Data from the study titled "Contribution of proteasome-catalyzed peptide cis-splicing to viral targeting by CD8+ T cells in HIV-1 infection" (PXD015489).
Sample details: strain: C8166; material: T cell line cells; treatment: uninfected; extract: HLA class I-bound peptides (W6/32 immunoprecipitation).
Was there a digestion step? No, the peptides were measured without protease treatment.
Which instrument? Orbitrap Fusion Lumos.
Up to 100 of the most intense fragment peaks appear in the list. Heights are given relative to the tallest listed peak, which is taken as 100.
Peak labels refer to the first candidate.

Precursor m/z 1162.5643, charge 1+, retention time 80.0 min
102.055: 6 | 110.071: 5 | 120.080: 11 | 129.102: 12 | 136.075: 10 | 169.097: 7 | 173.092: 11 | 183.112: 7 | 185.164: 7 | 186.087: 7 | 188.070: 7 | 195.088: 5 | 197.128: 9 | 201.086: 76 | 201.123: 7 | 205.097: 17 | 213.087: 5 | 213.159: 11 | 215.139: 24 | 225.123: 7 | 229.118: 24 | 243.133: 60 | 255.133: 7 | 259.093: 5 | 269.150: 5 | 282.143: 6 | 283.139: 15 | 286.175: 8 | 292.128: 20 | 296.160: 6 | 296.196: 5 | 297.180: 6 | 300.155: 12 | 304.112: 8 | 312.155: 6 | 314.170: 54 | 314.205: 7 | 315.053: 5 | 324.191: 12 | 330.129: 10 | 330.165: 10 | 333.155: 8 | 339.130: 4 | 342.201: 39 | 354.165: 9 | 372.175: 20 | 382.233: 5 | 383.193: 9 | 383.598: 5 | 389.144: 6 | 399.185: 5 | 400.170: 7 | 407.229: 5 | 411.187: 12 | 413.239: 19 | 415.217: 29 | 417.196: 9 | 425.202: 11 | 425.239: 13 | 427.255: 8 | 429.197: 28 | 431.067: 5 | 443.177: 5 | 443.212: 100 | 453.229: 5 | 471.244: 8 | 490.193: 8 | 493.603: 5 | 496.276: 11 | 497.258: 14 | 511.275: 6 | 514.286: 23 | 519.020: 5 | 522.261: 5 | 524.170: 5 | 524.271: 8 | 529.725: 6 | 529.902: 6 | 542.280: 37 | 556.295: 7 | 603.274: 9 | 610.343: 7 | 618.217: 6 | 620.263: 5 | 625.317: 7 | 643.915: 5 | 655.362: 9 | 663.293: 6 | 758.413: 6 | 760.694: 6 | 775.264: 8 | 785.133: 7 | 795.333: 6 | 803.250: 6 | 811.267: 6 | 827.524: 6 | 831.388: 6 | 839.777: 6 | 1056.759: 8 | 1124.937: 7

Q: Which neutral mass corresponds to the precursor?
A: The calculation (m/z − 1.00728) × 1 returns 1161.557 Da.

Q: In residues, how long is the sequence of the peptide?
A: 10 residues long.

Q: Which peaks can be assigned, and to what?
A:
  102.06 E immonium
  173.09 a2
  201.09 b2
  205.10 y1
  286.18 a3
  292.13 y2
  296.20 VLT-H2O internal
  304.11 TDS internal
  312.16 LTD-H2O internal
  314.17 b3
  314.21 VLT internal
  324.19 IEV-H2O internal
  330.17 LTD internal
  342.20 IEV internal
  354.17 EIE-H2O internal
  372.18 EIE internal
  389.14 y3-H2O
  415.22 a4
  417.20 LTDS internal
  443.21 b4
  471.24 EIEV internal
  490.19 y4-H2O
  514.29 a5
  524.27 b5-H2O
  542.28 b5
  603.27 y5-H2O
  655.36 b6
  831.39 y7-H2O

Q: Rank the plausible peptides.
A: AEIEVLTDSW (confidence 99%)

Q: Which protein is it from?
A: Protein phosphatase EYA3 (EYA3, Q99504), residues 450 to 459.

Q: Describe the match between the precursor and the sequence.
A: A theoretical m/z of 1162.5626 puts the error at +1.4 ppm.